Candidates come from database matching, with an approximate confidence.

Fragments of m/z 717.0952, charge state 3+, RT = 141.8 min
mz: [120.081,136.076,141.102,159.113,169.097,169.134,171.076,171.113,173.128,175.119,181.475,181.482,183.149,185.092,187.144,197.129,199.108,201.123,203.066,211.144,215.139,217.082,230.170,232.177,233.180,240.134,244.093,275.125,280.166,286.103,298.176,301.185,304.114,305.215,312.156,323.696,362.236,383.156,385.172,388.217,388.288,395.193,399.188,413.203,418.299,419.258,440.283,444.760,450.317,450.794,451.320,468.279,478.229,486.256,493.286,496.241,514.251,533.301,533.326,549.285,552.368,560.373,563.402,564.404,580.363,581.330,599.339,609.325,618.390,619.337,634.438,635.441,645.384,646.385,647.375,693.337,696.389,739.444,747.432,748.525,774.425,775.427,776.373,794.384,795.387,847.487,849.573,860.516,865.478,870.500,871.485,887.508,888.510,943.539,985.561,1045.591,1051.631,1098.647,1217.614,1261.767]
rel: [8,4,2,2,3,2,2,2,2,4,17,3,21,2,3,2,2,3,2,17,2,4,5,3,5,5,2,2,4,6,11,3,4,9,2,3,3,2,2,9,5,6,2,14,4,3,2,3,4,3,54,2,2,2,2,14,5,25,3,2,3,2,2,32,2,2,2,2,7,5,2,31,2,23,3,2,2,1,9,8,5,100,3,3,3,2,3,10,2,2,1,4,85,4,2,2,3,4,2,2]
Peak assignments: 451.320 is y1+, 564.404 is y2+, 635.441 is y3+, 748.525 is y4+, 849.573 is y5+, 1051.631 is y7+, 1261.767 is y9+, 362.236 is b1+, 419.258 is b2+, 533.301 is b3+, 646.385 is b4+, 775.427 is b5+, 888.510 is b6+, 985.561 is b7+, 1098.647 is b8+, 870.500 is b6-H2O+, 871.485 is b6-NH3+, 618.390 is a4+, 747.432 is a5+, 860.516 is a6+, 173.128 is internal LS-CO, 183.149 is internal LP-CO, 187.144 is internal TL-CO, 197.129 is internal TL-H2O, 201.123 is internal LS, 203.066 is internal SD, 211.144 is internal LP, 215.139 is internal TL, 217.082 is internal DT, 280.166 is internal PLS-H2O, 286.103 is internal SDT-H2O, 298.176 is internal PLS, 304.114 is internal SDT, 413.203 is internal PLSD, 514.251 is internal PLSDT, 305.215 is tag ion
Candidates:
* [TMTpro]-GGNLELPLSDTLAIK[TMTpro], 99%
Molecular formula: C84[13C]14H167N19[15N]4O29 | Precursor error: -0.6 ppm | Explained intensity: 71% | Cleavages seen: 13 of 14 | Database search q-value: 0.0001 | From protein: ATP-binding cassette sub-family D member 2 (Abcd2, Q61285) | Species: Mus musculus | Precursor neutral mass: 2148.264 Da

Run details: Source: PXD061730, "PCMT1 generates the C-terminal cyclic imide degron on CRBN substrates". Organisms in this study: Homo sapiens and Mus musculus. Conditions of this sample: run type: fraction series; material: hippocampus; tmt channels: wild type and Crbn knockout mice (4 each); fraction: 14. The digest was prepared with trypsin. Spectra from Orbitrap Eclipse, fragmentation method HCD.